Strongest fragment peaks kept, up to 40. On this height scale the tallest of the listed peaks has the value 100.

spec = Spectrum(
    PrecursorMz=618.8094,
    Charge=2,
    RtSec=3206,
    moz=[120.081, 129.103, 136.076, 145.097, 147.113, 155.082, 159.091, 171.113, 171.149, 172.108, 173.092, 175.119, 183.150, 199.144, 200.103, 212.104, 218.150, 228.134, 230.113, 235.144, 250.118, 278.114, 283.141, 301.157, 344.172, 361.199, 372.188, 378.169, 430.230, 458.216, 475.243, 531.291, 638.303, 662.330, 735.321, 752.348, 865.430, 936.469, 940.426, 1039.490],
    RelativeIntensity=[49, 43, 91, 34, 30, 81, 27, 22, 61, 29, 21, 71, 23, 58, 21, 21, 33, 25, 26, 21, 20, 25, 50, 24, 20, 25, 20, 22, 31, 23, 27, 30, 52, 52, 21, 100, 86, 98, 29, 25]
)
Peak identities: [(175.119, "y1"), (361.199, "y2"), (475.243, "y3"), (638.303, "y4"), (752.348, "y5"), (865.430, "y6"), (936.469, "y7"), (173.092, "b2"), (372.188, "b4"), (344.172, "y2-NH3"), (458.216, "y3-NH3"), (735.321, "y5-NH3"), (155.082, "b2-H2O"), (283.141, "b3-H2O"), (145.097, "a2"), (172.108, "int. QA-CO"), (200.103, "int. QA"), (212.104, "int. TQ-H2O"), (228.134, "int. LN"), (230.113, "int. TQ"), (250.118, "int. NY-CO"), (278.114, "int. NY"), (136.076, "immonium Y"), (159.091, "immonium W")]
Putative peptide: ATQALNYNWR
Chance of being right: 99%
PTMs: none
Molecular formula: C55H81N17O16
Matched intensity: 65%
Bonds covered: 8 of 9
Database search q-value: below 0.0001
From protein: Anti sigma E (Sigma 24) factor, negative regulator (rseB, B4F051)
Location: 218-227
Taxon: Proteus mirabilis
Neutral mass: 1235.604 Da
Stretches of unproven order: A1-T2
Likely co-fragmented peptide: VVVYDMPGTTR, charge 2, m/z 619.32; its peaks: b2 199.144, y5 531.291, y6 662.330, y8 940.426, y9 1039.490

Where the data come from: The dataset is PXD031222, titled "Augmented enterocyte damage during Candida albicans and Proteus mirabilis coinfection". The study covers Candida albicans and Proteus mirabilis HI4320. Recorded for this sample: strain: HI4320; medium: KBM cell culture medium; treatment: none (unconditioned medium); time: 5 h. Digestion protease: trypsin. The spectra were recorded on Q Exactive HF.